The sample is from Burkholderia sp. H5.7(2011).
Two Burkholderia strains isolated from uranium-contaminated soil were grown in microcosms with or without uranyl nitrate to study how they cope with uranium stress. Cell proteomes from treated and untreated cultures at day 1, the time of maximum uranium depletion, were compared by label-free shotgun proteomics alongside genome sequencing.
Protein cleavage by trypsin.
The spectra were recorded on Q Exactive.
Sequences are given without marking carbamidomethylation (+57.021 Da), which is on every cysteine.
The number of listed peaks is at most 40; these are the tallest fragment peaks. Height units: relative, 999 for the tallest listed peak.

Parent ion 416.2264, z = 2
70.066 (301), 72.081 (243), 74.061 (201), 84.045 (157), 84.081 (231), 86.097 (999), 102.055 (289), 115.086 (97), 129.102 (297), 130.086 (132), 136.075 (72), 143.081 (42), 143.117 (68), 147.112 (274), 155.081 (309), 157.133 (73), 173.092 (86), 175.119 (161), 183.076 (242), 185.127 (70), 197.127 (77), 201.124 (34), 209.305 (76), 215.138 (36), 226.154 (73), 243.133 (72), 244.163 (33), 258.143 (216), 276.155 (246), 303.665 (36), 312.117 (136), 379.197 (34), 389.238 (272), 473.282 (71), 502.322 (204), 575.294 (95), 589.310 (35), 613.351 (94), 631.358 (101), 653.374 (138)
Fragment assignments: 147.112 [y1]; 276.155 [y2]; 389.238 [y3]; 502.322 [y4]; 631.358 [y5]; 129.102 [y1-H2O]; 130.086 [y1-NH3]; 258.143 [y2-H2O]; 613.351 [y5-H2O]; 183.076 [b2-H2O]; 312.117 [b3-H2O]; 102.055 [a1]; 173.092 [a2]; 215.138 [internal EL-CO]; 243.133 [internal EL]; 84.045 [imm. E-H2O]; 84.081 [imm. K-NH3]; 86.097 [imm. L/I]
Top candidate: EAELLEK - confident
Modifications: none; Formula: C36H62N8O14; Theoretical neutral mass: 830.4385 Da; Bonds covered: 5 of 6; Neutral mass: 830.438 Da; Stretches of unproven order: E1-A2